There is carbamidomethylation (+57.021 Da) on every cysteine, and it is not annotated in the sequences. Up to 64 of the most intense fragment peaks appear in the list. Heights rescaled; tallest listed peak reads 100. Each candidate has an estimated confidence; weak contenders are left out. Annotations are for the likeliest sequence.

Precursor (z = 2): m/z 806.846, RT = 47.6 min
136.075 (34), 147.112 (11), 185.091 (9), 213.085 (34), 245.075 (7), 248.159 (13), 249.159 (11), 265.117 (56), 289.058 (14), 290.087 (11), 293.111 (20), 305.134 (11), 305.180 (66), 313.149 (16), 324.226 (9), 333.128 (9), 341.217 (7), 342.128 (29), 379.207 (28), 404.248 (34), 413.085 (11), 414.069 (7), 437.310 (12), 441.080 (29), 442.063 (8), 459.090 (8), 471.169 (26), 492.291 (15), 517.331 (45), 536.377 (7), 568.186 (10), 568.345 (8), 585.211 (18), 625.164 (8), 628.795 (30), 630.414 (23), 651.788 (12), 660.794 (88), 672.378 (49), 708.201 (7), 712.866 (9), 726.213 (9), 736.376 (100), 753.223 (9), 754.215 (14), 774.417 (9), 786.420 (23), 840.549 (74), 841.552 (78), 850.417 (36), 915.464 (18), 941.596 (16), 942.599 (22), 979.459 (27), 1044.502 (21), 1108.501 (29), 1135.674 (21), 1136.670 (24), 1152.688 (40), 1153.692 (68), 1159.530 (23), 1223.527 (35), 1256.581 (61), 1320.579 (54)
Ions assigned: Y immonium = 136.08, a2 = 265.12, b2 = 293.11, internal EPD = 342.13, y3 = 379.21, internal EPDE = 471.17, y4 = 492.29, internal PDEEN = 585.21, y11-64^2+ = 628.80, y11-18^2+ = 651.79, y11^2+ = 660.79, y6-64 = 672.38, y6 = 736.38, y7-64 = 786.42, y7 = 850.42, y8-64 = 915.46, y8 = 979.46, y9-64 = 1044.50, y9 = 1108.50, y10-64 = 1159.53, y10 = 1223.53, y11-64 = 1256.58, y11 = 1320.58
Putative peptide: YEPDEENPM(ox)LGFR
Probability: 99%
Next best: nothing close
Molecular formula: C70H101N17O25S; Monoisotopic mass: 1611.6875 Da; Bonds covered: 8 of 12; Neutral mass: 1611.677 Da; Order not shown by the fragments: Y1-E2, P8-M9, G11-R13

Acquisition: The sample was digested using trypsin. Mass spectrometer: Orbitrap Fusion Lumos. Fragmentation method: HCD.